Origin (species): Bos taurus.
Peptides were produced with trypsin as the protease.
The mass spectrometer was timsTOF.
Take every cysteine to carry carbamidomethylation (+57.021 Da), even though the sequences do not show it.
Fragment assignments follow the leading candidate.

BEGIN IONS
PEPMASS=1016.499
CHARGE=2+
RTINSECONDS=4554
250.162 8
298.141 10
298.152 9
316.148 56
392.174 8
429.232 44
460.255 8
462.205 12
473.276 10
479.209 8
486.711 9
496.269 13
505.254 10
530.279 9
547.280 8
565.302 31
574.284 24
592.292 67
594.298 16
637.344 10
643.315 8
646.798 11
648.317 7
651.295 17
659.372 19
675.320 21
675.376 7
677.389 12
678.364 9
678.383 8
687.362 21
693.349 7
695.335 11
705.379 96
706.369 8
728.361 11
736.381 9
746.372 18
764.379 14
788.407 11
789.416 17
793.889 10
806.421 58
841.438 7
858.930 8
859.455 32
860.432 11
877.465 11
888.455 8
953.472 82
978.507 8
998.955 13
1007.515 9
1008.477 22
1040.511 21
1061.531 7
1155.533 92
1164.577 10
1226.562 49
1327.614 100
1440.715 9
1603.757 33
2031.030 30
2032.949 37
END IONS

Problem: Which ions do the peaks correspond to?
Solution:
| m/z | ion |
|---|---|
| 298.141 | b3-H2O |
| 316.148 | b3 |
| 429.232 | b4 |
| 496.269 | y4 |
| 574.284 | b5-H2O |
| 592.292 | b5 |
| 643.315 | y5 |
| 678.383 | y6-CH4SO |
| 687.362 | b6-H2O |
| 705.379 | b6 |
| 788.407 | b7-H2O |
| 806.421 | b7 |
| 858.930 | y15^2 |
| 859.455 | b8-H2O |
| 877.465 | b8 |
| 953.472 | y8 |
| 1040.511 | y9 |
| 1061.531 | b10-H2O |
| 1155.533 | y10 |
| 1226.562 | y11 |
| 1327.614 | y12 |
| 1440.715 | y13 |
| 1603.757 | y14 |

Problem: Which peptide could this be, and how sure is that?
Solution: DSIIYLTADSPNVM(ox)TTFK
How sure: confident

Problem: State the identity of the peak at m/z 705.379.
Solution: The signal at m/z 705.379 is annotated b6: the first 6 residues (DSIIYL), charge 1+.

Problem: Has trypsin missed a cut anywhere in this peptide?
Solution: No site was missed.